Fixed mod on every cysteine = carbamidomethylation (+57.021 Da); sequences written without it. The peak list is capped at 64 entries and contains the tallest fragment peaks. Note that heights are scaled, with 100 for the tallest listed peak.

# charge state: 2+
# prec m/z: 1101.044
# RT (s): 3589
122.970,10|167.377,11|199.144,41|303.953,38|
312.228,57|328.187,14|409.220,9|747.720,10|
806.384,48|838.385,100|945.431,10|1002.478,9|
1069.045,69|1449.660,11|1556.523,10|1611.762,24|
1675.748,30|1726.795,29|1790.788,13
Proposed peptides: {"VVIVDPETGKEM[+15.9949]SVYEAYR": "90%"}
Chemical formula: C97H153N23O33S
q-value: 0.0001
Neutral mass: 2200.073 Da
Fragment matches: y3 409.220 | y12 1449.660 | y14 1675.748 | y14^2 838.385 | y15 1790.788 | y16^2 945.431 | b2 199.144 | b3 312.228 | y14-64 1611.762 | y14-64^2 806.384 | y15-64 1726.795 | p-64^2 1069.045 | int(IVD) 328.187

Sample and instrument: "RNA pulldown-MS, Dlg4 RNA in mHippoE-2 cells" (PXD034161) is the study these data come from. Sampled organism(s): Mus musculus. Recorded for this sample: strain: mHippoE-2; material: hippocampal cell line lysate; extract: RNA pulldown, streptavidin-agarose, biotin elution. Digestion of the proteins employed trypsin. The measurements were made on Q Exactive HF.